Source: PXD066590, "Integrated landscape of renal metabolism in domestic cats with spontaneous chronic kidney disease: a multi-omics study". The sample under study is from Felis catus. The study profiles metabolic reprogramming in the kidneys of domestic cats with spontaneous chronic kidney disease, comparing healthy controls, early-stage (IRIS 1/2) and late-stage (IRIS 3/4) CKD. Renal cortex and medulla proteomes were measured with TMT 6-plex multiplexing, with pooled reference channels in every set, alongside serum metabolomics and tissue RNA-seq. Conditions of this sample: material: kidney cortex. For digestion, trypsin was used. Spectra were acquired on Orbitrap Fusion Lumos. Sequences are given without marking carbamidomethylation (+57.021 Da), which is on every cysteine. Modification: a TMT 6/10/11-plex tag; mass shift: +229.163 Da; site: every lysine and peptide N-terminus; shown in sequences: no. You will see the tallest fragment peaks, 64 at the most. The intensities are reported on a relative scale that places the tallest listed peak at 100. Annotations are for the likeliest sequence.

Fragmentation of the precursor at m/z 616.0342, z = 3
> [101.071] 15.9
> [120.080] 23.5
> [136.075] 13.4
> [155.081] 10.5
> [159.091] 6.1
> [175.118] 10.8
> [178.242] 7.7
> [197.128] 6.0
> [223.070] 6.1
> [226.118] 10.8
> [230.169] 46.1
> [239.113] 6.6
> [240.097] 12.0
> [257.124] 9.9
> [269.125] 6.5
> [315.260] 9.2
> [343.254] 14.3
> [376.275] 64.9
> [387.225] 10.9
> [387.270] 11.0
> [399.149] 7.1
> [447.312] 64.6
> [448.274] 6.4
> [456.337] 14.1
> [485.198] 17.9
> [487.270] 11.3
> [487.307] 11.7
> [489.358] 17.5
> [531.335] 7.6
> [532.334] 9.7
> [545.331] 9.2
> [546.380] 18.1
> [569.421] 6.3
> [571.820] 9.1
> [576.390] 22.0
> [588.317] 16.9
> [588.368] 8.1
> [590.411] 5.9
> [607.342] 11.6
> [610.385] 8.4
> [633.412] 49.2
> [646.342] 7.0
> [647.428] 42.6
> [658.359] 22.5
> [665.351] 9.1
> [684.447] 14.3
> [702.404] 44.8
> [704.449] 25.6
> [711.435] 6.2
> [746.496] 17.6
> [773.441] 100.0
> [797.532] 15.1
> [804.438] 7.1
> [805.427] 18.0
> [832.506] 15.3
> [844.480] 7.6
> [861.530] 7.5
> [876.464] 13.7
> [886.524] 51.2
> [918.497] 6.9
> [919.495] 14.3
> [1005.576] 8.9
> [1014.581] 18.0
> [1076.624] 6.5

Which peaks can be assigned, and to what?
mz,ion
376.275,y1
447.312,y2
546.380,y3
633.412,y4
704.449,y5
832.506,y6
343.254,b1
702.404,b4
773.441,b5
886.524,b6
1014.581,b7
315.260,a1
257.124,int QQ
101.071,imm Q
230.169,cleaved tag

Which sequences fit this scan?
IVMEAIQQASVAK
Confidence: confident
Other contenders: none close

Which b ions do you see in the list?
b1, b4, b5, b6 and b7.

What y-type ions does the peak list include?
y1, y2, y3, y4, y5 and y6.